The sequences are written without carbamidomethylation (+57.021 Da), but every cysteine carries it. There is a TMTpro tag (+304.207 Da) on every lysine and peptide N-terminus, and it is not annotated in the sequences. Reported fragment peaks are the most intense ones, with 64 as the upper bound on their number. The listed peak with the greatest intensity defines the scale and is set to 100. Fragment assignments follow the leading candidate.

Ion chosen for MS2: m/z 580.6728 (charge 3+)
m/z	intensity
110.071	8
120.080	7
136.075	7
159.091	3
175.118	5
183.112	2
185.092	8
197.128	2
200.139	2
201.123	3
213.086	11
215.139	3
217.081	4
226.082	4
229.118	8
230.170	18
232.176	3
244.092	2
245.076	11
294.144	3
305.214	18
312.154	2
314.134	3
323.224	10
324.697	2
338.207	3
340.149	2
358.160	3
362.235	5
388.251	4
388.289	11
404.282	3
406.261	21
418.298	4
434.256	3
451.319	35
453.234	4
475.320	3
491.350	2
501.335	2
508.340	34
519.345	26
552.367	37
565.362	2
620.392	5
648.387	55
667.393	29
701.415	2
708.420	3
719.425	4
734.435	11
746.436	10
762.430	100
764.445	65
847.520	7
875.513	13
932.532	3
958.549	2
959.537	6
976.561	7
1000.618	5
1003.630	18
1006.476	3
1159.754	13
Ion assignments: y1 (451.319), y2 (552.367), y3 (667.393), y4 (764.445), b1 (406.261), b2 (519.345), b3 (648.387), b4 (762.430), b5 (875.513), b6 (976.561), y4-H2O (746.436), b2-H2O (501.335), b6-H2O (958.549), b6-NH3 (959.537), a2 (491.350), a3 (620.392), a4 (734.435), a5 (847.520), int. PD-CO (185.092), int. LT-H2O (197.128), int. PD (213.086), int. LT (215.139), int. DT (217.081), int. EN-H2O (226.082), int. EN (244.092), int. TPD (314.134), intact tag (305.214)
Best hit: TLENLTPDTK (confidence 0.99)
Calculated mass: 1738.9962 Da
Precursor mass error: +0.2 ppm

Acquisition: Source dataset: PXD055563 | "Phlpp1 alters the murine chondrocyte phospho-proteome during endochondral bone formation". Derived from Mus musculus. Recorded for this sample: material: chondrocytes; extract: total protein (unenriched); fraction: 03. Enzymatic digestion was performed using trypsin. The peptides were measured on Orbitrap Fusion Lumos.